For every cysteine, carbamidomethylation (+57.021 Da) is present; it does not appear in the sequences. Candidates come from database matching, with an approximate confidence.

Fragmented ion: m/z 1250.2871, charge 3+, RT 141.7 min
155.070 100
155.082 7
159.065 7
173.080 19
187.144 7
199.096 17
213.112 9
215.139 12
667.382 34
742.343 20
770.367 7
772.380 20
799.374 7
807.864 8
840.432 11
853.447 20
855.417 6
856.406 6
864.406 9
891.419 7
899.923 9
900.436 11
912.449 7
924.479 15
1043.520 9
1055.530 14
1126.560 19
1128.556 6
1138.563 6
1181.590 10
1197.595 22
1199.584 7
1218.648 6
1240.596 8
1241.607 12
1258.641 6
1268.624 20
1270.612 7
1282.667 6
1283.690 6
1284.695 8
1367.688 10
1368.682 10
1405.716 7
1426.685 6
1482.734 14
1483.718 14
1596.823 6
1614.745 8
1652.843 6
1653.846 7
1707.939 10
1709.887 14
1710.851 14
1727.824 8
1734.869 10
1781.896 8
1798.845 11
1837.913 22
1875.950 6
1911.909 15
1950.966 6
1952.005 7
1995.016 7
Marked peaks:
a2: 187.144
b2: 215.139
y5: 667.382
b16++: 742.343
b17++: 807.864
y7: 853.447
y17++: 855.417
b18++: 864.406
b19++: 899.923
b9: 912.449
y8: 924.479
y9: 1055.530
y10: 1126.560
b12: 1181.590
y11: 1197.595
y12: 1268.624
y13: 1367.688
y13 isotope: 1368.682
b15: 1426.685
y14: 1482.734
b17: 1614.745
y16: 1652.843
y16 isotope: 1653.846
y17: 1709.887
b18: 1727.824
b19: 1798.845
y19: 1837.913
b20: 1911.909
y20: 1950.966
Proposed peptide: TLLGSDSHTPTAGGMGMLAIGAGGLDVAAAMAGEPFYLK (prob. 99%)
Modified residues: none
Formula: C164H262N42O52S3
Monoisotopic mass: 3747.8310 Da
Explained intensity: 48%
Bond coverage: 20 of 38
From protein: Aconitate hydratase A (aco, O67656)
Protein positions: 115-153
Measured neutral mass: 3747.839 Da
Order taken from the database: T1-L2, L3-T9, P10-A12, G13-M15, G21-A22, G24-L25, G33-E34, P35-K39

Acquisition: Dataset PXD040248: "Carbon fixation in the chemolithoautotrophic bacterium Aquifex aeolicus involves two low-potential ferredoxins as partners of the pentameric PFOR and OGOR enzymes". The sample was prepared from Aquifex aeolicus. Conditions of this sample: strain: VF5; material: cells; medium: SME mineral medium with thiosulfate under H2/CO2; time: late exponential phase; extract: total protein extract (5% SDS), S-Trap digestion. Proteins were proteolysed with trypsin. Note that the data were acquired on Q Exactive with HCD fragmentation.